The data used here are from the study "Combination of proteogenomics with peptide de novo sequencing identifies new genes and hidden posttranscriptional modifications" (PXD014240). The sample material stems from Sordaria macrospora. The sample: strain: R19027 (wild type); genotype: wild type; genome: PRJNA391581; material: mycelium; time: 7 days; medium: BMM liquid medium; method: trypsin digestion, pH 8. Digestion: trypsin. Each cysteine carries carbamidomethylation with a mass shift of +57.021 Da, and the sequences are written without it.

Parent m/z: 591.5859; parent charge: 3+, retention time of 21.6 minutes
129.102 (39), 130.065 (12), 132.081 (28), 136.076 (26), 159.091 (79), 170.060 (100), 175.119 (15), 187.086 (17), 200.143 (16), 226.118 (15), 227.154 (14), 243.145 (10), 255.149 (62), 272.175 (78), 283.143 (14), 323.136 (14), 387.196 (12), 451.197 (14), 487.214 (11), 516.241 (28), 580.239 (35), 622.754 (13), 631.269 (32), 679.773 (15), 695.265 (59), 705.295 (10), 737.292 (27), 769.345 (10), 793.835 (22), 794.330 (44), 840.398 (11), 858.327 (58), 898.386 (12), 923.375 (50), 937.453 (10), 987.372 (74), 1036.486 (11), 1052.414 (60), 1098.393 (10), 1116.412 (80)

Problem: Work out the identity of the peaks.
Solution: 175.119: y1 +R, 451.197: y3 +M(ox)E, 580.239: y4 +E, 695.265: y5 +D, 858.327: y6 +Y, 987.372: y7 +E, 1116.412: y8 +E, 622.754: y9^2 +K, 679.773: y10^2 +N, 737.292: y11^2 +D, 793.835: y12^2 +I, 387.196: y3-CH4SO, 516.241: y4-CH4SO, 631.269: y5-CH4SO, 794.330: y6-CH4SO, 923.375: y7-CH4SO, 1052.414: y8-CH4SO, 1098.393: y8-H2O, 705.295: y11-CH4SO^2, 769.345: b6-NH3, 898.386: b7-NH3, 272.175: a2, 243.145: int(NK), 487.214: int(DNKE), 136.076: immonium Y, 159.091: immonium W

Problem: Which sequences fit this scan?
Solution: WIDNKEEYDEM(ox)ER
Probability: 99%

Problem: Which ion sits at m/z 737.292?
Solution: The peak at m/z 737.292 is the ion y11^2, which here means the last 11 residues (DNKEEYDEMER), charge 2+.